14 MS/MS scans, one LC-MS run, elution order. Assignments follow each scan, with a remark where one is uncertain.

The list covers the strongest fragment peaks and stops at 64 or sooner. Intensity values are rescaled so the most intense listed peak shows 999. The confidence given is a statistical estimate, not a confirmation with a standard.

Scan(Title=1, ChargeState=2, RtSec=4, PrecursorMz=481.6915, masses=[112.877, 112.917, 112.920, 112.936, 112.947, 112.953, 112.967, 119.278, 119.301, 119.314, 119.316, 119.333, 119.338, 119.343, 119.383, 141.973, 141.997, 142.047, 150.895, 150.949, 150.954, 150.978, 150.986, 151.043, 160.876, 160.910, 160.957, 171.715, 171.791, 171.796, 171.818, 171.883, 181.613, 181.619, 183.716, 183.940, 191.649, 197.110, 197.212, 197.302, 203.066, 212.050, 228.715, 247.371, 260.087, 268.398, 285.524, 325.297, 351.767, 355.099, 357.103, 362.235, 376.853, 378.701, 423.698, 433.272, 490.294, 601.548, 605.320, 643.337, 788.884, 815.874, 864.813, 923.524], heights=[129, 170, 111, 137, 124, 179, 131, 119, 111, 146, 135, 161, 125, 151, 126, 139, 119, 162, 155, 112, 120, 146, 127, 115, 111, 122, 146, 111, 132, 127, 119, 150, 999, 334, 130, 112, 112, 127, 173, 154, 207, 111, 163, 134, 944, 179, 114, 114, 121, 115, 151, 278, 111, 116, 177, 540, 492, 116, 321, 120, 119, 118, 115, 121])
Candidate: unidentified

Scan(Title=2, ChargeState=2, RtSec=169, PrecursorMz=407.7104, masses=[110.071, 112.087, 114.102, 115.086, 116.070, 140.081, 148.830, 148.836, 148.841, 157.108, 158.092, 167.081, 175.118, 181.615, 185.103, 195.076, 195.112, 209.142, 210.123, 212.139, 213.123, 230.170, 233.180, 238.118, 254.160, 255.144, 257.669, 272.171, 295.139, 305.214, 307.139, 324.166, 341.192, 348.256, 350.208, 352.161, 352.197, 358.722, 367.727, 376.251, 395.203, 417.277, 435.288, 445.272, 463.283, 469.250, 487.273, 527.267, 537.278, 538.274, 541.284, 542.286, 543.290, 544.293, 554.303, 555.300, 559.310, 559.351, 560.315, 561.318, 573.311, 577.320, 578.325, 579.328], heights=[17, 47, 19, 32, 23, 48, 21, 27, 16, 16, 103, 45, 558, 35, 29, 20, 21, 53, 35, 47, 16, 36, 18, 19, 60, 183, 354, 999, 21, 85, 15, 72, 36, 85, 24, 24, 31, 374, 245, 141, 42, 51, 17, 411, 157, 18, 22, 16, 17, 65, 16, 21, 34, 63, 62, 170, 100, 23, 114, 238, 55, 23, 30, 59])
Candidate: not identified

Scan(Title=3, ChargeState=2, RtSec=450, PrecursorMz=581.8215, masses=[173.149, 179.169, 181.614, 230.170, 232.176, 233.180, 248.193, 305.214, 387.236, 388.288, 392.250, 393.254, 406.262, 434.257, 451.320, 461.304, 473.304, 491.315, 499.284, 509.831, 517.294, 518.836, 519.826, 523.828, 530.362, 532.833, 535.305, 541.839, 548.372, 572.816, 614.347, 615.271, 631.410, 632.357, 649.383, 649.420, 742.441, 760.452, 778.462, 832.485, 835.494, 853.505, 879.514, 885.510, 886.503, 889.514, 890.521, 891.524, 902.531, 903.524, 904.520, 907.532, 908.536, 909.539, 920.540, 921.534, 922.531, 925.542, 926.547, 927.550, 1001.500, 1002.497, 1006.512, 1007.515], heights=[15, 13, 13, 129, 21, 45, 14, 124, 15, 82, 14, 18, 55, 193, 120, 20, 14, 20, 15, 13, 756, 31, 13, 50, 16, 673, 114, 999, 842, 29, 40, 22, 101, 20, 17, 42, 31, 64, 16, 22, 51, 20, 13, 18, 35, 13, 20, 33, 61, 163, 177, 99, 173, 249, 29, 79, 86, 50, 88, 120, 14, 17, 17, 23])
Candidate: none found

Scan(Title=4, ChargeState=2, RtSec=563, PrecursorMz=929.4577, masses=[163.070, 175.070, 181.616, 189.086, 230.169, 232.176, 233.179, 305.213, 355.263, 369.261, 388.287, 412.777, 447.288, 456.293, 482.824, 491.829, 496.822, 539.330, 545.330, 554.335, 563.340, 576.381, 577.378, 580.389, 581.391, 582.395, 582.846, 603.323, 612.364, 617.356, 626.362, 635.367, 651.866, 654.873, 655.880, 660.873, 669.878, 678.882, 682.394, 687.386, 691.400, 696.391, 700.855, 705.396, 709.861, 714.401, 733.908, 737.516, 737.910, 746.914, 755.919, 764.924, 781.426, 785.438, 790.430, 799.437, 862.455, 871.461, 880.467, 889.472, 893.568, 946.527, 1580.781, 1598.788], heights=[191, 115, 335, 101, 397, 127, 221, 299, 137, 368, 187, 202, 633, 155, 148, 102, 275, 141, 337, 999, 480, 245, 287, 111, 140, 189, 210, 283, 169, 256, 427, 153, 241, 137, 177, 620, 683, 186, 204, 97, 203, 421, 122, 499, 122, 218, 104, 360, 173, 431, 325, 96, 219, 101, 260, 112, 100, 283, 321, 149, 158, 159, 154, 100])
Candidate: not identified

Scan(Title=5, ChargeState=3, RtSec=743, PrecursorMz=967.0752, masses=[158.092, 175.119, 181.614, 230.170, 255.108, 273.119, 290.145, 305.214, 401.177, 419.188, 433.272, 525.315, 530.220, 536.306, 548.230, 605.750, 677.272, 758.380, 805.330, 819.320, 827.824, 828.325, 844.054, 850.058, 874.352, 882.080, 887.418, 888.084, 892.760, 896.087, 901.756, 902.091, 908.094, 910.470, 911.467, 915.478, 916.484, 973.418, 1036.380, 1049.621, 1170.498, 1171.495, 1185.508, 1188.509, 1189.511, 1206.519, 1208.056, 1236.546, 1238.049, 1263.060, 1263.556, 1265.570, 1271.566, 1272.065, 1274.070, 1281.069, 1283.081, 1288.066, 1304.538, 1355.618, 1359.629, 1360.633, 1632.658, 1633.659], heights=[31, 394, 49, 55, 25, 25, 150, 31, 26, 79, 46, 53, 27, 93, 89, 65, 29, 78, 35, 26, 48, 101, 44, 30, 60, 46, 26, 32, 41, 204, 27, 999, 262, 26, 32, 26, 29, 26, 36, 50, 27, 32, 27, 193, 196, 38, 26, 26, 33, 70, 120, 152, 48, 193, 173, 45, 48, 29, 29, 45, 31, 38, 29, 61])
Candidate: unknown

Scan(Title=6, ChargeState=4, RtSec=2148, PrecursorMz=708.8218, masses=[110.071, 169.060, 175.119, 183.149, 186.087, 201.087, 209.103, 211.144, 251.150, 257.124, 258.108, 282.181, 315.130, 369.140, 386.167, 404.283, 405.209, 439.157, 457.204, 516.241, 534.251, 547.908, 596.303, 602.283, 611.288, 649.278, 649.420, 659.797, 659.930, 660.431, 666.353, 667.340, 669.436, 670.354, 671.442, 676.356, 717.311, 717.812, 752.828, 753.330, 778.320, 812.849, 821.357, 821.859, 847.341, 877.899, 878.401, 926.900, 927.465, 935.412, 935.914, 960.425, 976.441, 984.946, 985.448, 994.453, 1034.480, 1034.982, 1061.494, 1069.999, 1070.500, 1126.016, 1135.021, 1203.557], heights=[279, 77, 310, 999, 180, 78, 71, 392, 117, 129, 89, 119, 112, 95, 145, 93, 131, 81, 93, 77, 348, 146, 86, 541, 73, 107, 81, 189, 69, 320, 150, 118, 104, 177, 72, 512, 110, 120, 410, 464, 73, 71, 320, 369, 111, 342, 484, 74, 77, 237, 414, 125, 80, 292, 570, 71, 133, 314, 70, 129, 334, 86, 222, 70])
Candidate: unknown

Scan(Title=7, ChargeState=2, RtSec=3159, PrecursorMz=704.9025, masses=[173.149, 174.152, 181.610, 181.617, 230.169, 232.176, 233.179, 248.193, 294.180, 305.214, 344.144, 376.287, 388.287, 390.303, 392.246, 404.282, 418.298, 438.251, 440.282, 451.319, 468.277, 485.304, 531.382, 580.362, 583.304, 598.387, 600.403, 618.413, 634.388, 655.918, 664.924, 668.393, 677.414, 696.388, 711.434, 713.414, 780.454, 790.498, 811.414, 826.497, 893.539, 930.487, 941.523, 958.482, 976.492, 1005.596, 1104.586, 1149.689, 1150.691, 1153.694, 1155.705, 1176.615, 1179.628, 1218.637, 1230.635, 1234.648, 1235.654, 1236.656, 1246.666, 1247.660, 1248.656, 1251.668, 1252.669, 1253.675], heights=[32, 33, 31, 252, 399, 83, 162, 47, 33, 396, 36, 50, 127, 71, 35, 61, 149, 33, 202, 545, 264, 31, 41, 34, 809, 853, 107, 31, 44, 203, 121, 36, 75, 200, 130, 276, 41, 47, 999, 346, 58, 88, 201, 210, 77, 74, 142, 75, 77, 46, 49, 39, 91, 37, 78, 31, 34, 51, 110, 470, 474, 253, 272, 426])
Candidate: no reliable match

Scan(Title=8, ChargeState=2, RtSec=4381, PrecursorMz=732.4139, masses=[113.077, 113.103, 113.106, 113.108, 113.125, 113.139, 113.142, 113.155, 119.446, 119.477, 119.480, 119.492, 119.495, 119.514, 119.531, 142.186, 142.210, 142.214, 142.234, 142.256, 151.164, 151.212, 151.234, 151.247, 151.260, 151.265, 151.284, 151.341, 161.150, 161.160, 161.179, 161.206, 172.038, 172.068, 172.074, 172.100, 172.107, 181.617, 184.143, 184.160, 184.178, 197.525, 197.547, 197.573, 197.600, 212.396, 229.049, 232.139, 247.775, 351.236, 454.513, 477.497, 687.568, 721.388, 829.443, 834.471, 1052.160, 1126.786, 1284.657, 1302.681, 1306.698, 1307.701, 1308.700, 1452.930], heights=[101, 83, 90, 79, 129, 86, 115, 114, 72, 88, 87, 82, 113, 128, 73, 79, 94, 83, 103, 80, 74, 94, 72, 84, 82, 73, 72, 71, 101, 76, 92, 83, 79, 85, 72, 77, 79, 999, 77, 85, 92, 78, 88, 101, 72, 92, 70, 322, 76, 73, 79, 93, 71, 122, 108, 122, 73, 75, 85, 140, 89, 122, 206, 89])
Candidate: (+304.21)-EGMVIALVDGR [more likely than not, 65%]
Peak labels: 232.139 (y2+), 721.388 (b4+), 834.471 (b5+)

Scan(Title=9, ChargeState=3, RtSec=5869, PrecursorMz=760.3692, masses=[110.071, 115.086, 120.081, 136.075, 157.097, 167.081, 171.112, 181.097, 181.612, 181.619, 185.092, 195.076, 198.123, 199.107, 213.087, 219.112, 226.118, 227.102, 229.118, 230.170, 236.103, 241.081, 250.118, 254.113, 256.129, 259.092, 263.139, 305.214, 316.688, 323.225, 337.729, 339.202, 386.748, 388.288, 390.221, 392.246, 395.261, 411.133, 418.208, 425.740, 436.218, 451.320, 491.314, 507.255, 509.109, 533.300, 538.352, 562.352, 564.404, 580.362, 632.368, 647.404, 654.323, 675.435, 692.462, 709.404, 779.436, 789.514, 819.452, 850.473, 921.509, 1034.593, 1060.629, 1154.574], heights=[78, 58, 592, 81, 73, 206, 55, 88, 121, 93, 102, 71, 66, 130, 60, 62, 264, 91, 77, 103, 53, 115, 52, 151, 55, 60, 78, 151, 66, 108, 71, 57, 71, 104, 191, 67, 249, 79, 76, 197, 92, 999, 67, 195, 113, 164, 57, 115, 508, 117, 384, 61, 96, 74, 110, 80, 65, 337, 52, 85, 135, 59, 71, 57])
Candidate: not identified

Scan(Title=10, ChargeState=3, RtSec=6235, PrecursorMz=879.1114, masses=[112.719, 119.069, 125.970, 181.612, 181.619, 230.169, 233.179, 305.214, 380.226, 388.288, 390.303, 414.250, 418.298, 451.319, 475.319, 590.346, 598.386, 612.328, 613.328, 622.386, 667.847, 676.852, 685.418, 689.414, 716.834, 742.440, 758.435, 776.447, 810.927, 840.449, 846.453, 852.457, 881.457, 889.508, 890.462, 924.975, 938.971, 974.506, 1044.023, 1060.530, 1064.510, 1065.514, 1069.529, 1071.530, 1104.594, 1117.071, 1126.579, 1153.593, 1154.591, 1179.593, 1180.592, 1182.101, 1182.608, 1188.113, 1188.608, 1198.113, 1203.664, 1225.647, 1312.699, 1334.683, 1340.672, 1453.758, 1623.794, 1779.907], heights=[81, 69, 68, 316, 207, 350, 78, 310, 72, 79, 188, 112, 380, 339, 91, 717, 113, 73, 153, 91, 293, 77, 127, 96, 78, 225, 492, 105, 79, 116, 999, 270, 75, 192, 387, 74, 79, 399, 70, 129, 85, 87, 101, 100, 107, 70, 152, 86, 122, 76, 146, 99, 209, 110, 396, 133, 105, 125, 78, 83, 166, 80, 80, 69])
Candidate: (+304.21)-C(+57.02)FSAWIGASIMTSM(+15.99)SSFK(+304.21) [less likely, 25%] or (+304.21)-C(+57.02)FSAWIGASIM(+15.99)TSMSSFK(+304.21) [less likely, 20%]
Too few site-determining ions to place the modification firmly.
Peak labels for the first candidate: 451.319 (y1+), 598.386 (y2+), 685.418 (y3+), 840.449 (y13++), 1069.529 (b6+), 1126.579 (b7+), 1334.683 (y9-NH3+), 667.847 (y9-NH3++), 924.975 (y14-NH3++), 1179.593 (b8-H2O+), 305.214 (cleaved tag)

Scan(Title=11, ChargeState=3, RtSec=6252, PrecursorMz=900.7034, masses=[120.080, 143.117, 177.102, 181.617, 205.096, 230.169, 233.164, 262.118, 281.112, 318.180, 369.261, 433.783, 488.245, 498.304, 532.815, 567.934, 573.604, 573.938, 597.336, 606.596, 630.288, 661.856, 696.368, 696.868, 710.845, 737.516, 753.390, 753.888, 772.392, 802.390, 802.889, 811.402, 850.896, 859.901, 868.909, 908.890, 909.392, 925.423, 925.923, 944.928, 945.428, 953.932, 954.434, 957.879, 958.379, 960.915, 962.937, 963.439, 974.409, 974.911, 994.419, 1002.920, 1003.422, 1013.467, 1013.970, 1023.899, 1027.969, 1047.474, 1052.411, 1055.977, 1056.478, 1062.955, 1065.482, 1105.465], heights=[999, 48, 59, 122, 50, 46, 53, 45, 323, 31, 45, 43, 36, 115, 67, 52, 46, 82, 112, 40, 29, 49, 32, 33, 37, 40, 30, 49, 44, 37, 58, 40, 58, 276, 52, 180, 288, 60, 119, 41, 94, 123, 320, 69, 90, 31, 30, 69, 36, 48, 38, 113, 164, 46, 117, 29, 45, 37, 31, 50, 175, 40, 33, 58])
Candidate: no confident match

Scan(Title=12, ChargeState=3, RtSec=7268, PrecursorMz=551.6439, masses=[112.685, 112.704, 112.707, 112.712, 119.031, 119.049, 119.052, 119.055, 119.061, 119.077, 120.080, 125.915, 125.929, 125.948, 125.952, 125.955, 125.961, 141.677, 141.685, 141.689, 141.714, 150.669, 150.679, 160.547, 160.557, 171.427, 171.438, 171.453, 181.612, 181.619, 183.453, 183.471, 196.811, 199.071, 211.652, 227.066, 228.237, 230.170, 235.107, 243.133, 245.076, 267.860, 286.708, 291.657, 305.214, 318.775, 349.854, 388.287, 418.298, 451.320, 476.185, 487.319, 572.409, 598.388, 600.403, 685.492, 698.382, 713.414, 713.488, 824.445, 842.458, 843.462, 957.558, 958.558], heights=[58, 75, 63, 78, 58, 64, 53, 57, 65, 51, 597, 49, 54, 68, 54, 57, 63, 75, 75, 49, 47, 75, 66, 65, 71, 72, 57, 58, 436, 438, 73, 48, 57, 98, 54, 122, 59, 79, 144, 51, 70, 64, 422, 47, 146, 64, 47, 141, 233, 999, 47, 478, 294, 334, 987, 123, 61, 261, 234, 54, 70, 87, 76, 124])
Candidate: (+304.21)-LS(+79.97)LLEDFK(+304.21) [almost certain, 99%]
Modified residues: a TMTpro tag on the N-terminus, phosphorylation on S2 and a TMTpro tag on K8
Matched intensity: 51%
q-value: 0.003
Protein: Centrosomal protein of 128 kDa (CEP128, Q6ZU80)
Residues the ladder does not order: S2-L3
Peak labels: 451.320 (y1+), 598.388 (y2+), 713.414 (y3+), 842.458 (y4+), 418.298 (b1+), 698.382 (b3+), 824.445 (y4-H2O+), 487.319 (b2-H3PO4+), 600.403 (b3-H3PO4+), 713.488 (b4-H3PO4+), 957.558 (b6-H3PO4+), 227.066 (internal-ED-H2O), 243.133 (internal-LE), 245.076 (internal-ED), 120.080 (F immonium), 305.214 (cleaved tag)

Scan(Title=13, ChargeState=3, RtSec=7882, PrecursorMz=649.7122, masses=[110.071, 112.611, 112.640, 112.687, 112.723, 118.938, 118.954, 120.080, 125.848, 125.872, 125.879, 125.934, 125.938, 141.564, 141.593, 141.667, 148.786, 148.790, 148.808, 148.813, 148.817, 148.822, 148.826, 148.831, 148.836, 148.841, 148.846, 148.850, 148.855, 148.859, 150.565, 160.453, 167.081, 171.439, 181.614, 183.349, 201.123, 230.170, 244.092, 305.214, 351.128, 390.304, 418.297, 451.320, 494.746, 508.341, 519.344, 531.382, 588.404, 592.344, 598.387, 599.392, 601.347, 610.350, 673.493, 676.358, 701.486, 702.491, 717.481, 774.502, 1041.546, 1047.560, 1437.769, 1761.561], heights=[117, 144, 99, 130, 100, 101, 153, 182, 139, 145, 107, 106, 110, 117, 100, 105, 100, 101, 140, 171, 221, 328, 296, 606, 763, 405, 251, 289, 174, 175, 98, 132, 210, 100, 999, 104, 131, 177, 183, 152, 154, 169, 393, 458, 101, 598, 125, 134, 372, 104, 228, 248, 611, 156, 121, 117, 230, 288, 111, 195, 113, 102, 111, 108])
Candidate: (+304.21)-IIGIPS(+79.97)PSSLFK(+304.21) [about even, 45%] or (+304.21)-IIGIPSPSS(+79.97)LFK(+304.21) [less likely, 15%] or (+304.21)-IIGIPSPS(+79.97)SLFK(+304.21) [less likely, 15%]
Too few site-determining ions to place the modification firmly.
Peak labels for the first candidate: 451.320 (y1+), 598.387 (y2+), 418.297 (b1+), 531.382 (b2+), 588.404 (b3+), 701.486 (b4+), 390.304 (a1+), 673.493 (a4+), 120.080 (F immonium), 305.214 (cleaved tag)

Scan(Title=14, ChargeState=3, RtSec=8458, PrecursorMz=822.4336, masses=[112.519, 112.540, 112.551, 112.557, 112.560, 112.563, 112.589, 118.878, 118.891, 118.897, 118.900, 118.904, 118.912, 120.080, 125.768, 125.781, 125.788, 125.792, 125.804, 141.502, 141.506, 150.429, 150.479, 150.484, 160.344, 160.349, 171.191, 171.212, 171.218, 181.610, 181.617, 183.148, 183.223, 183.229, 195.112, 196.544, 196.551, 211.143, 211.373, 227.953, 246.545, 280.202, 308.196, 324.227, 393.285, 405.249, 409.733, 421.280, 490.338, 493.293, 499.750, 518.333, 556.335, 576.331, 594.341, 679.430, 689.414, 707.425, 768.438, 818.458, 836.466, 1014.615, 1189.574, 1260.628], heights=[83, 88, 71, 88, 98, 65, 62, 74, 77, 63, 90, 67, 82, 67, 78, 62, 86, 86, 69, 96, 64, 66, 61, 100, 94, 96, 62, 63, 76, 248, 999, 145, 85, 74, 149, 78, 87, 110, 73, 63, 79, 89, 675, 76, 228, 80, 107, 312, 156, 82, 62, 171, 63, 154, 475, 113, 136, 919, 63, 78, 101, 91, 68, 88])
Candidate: (+304.21)-ESTITLQQAEYEFLSFVR [about even, 55%]
Peak labels: 768.438 (y6+), 1189.574 (y9+), 1260.628 (y10+), 836.466 (b5+), 818.458 (b5-H2O+), 493.293 (a2+), 594.341 (a3+), 120.080 (F immonium)

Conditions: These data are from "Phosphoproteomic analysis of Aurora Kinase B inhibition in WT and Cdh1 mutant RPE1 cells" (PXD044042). The analysed material came from Homo sapiens. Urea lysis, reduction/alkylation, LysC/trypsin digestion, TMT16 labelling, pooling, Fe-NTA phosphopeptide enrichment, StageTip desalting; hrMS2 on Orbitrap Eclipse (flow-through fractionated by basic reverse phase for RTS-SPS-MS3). The sample was digested using trypsin. Data were collected with HCD fragmentation on Orbitrap Eclipse.